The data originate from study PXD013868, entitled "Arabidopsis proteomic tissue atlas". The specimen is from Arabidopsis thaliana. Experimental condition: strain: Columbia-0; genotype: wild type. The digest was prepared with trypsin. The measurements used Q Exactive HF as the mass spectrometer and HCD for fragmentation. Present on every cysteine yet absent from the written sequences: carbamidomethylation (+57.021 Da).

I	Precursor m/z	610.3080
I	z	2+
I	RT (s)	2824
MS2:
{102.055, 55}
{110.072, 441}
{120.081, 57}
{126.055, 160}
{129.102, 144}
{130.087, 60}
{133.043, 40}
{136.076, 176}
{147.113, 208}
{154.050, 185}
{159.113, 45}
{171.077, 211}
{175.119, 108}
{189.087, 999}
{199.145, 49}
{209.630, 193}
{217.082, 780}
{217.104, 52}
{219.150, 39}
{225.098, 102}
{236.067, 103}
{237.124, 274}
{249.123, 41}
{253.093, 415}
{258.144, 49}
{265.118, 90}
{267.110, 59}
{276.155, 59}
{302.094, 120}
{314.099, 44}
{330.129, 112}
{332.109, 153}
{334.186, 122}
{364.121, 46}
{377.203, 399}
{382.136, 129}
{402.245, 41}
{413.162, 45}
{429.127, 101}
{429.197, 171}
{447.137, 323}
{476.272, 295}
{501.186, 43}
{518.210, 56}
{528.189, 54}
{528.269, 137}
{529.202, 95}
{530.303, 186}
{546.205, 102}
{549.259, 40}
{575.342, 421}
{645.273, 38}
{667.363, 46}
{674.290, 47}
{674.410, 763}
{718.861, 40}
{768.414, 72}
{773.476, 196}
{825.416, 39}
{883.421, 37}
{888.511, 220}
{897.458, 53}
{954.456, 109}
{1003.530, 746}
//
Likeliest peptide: SEDDVVVVTEK (almost certain)
Chemical formula: C51H86N12O22
Order not shown by the fragments: S1-E2
Peak labels:
102.055,Imm-E
129.102,y(1)-H2O
130.087,y(1)-NH3
147.113,y(1)
189.087,a(2)
199.145,int VV
217.082,b(2)
258.144,y(2)-H2O
276.155,y(2)
314.099,b(3)-H2O
330.129,int DDV
332.109,b(3)
377.203,y(3)
429.127,b(4)-H2O
429.197,int DDVV
447.137,b(4)
476.272,y(4)
518.210,a(5)
528.189,b(5)-H2O
546.205,b(5)
575.342,y(5)
645.273,b(6)
674.410,y(6)
773.476,y(7)
888.511,y(8)
1003.530,y(9)
Apparently also in the isolation window: DHEFVNCVHEGTIETHQQVR, charge 4, m/z 609.54; its peaks: y(1) 175.119, b(2) 253.093, b(3) 382.136, y(3) 402.245, b(4) 529.202, y(4) 530.303, y(5) 667.363, y(6) 768.414, y(7) 897.458